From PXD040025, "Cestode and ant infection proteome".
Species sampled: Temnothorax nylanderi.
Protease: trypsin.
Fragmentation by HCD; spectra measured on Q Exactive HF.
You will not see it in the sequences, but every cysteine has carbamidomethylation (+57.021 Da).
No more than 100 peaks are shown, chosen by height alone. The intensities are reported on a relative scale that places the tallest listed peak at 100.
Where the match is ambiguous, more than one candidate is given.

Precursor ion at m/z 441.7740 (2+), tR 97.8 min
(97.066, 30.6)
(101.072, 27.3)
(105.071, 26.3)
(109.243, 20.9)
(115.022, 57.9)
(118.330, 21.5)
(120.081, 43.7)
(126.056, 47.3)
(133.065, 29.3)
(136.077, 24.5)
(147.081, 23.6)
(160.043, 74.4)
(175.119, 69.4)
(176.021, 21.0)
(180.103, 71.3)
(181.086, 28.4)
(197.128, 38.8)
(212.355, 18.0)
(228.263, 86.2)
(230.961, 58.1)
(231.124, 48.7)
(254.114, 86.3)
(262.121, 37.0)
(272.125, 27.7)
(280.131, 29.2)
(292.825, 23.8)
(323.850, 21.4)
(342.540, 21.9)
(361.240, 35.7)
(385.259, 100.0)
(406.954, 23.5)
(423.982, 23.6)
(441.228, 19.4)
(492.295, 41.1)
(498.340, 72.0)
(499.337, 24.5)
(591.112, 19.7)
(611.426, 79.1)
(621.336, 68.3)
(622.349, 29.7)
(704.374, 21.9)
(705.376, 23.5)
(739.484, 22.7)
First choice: [Acetyl]-TQLLPIR
Posterior probability: 0.99
Chemical formula: C40H71N11O11; Theoretical neutral mass: 881.5335 Da; Error: -0.0 ppm; Share of listed intensity explained: 28%; Backbone bonds with an ion: 5 of 6; Protein: Clathrin heavy chain (LOC112455739, A0A6J1PUT8)
Fragment matches:
ion	m/z
imm. Q	101.07
y1	175.12
b2-H2O	254.11
b2	272.13
y3	385.26
y4	498.34
y5	611.43
y6	739.48